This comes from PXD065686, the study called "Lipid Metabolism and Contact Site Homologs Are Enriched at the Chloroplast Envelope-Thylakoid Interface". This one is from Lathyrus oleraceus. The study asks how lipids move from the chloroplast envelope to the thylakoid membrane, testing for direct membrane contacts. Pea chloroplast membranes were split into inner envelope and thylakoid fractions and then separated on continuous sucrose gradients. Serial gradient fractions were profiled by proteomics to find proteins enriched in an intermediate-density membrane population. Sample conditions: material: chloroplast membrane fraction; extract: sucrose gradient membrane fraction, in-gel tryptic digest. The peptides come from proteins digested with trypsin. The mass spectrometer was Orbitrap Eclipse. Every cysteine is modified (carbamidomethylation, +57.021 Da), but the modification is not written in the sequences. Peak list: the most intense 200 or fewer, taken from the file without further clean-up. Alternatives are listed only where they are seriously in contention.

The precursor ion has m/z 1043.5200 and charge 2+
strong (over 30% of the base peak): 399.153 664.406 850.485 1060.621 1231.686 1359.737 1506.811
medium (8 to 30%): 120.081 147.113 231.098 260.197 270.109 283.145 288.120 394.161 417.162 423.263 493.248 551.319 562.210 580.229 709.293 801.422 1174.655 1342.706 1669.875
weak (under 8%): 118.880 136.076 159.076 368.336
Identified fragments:
mz,ion
120.081,F immonium
136.076,Y immonium
147.113,y(1)
159.076,a(2)
231.098,internal TE
260.197,y(2)
270.109,b(3)-H2O
288.120,b(3)
394.161,internal TEY
399.153,b(4)-H2O
417.162,b(4)
423.263,y(3)
551.319,y(4)
562.210,b(5)-H2O
580.229,b(5)
664.406,y(5)
850.485,y(6)
1060.621,y(8)
1174.655,y(9)
1231.686,y(10)
1342.706,y(11)-NH3
1359.737,y(11)
1506.811,y(12)
1669.875,y(13)
Peptide call: DATEYFQGNPLWLQYIK, probability 99%
PTMs: none; Formula: C99H140N22O28; Calculated monoisotopic mass: 2085.0207 Da; Error: +2.3 ppm; Source protein: Small ribosomal subunit protein uS9c (KIW84_060255, A0A9D4W0X8); Observed mass: 2085.025 Da